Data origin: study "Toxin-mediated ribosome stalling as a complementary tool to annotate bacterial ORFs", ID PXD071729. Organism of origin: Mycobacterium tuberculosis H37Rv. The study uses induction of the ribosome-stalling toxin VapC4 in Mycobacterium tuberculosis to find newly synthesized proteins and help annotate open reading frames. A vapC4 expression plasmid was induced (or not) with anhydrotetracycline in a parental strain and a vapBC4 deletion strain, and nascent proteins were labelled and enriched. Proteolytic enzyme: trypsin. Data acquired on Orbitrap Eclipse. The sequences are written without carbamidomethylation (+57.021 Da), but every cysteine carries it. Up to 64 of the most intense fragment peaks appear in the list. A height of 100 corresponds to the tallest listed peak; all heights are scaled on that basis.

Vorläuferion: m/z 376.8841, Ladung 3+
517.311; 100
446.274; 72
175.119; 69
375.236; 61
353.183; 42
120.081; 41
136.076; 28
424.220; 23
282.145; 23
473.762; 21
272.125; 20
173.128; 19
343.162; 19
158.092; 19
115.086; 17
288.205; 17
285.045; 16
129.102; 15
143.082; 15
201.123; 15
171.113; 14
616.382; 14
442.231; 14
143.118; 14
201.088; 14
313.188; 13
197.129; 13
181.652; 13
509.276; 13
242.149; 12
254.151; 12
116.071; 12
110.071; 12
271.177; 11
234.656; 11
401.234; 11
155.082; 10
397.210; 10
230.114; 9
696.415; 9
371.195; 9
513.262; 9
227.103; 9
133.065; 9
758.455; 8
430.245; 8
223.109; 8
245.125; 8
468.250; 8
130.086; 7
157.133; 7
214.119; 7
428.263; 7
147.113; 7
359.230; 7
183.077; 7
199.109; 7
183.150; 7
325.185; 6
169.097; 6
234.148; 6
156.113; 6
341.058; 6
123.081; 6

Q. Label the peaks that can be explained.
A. 175.119 y1 +R, 288.205 y2 +L, 375.236 y3 +S, 446.274 y4 +A, 517.311 y5 +A, 616.382 y6 +V, 758.455 y8 +AA, 201.088 b2 +EA, 371.195 b4 +VA, 442.231 b5 +A, 158.092 y1-NH3, 271.177 y2-NH3, 428.263 y4-H2O, 183.077 b2-H2O, 282.145 b3-H2O, 353.183 b4-H2O, 424.220 b5-H2O, 115.086 int AA-CO, 143.082 int AA, 143.118 int AV-CO, 171.113 int AV, 173.128 int SL-CO, 201.123 int SL, 214.119 int AAA, 230.114 int AAS, 242.149 int AVA, 313.188 int AVAA

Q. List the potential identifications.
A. EAVAAAVAASLR
Conf.: 99%

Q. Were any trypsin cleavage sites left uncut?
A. None were missed.